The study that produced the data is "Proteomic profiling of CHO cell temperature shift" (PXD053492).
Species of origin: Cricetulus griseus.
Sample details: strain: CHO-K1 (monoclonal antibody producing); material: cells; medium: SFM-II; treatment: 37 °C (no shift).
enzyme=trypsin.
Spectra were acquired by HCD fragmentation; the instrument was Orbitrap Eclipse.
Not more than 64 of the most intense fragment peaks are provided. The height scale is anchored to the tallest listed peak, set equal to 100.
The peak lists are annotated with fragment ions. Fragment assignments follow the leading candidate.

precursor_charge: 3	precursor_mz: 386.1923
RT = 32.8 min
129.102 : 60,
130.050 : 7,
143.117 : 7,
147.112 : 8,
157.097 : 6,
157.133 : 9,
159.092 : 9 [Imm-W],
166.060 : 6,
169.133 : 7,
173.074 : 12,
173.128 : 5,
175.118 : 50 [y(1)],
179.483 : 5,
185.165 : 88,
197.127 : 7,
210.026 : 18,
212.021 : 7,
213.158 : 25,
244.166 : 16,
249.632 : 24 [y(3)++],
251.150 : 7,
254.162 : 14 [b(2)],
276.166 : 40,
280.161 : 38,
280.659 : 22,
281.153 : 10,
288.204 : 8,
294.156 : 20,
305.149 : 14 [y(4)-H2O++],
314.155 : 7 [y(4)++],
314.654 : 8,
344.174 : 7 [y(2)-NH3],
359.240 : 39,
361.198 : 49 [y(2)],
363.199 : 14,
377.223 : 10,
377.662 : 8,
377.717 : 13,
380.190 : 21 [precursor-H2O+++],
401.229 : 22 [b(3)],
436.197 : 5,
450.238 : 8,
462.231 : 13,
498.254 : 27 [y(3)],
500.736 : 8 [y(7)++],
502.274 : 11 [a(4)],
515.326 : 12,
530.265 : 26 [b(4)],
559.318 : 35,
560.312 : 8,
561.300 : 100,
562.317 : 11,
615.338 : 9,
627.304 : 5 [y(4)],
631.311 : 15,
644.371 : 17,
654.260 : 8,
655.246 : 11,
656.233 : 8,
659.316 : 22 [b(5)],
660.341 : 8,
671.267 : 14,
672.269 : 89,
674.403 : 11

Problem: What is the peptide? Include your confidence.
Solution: RPFEEHWR
Match confidence: near certain
Close rivals: none close

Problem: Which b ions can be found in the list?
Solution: b2, b3, b4 and b5.

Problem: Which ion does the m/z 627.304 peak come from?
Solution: The ion at m/z 627.304 is y(4), corresponding to the last 4 residues (EHWR), charge 1+.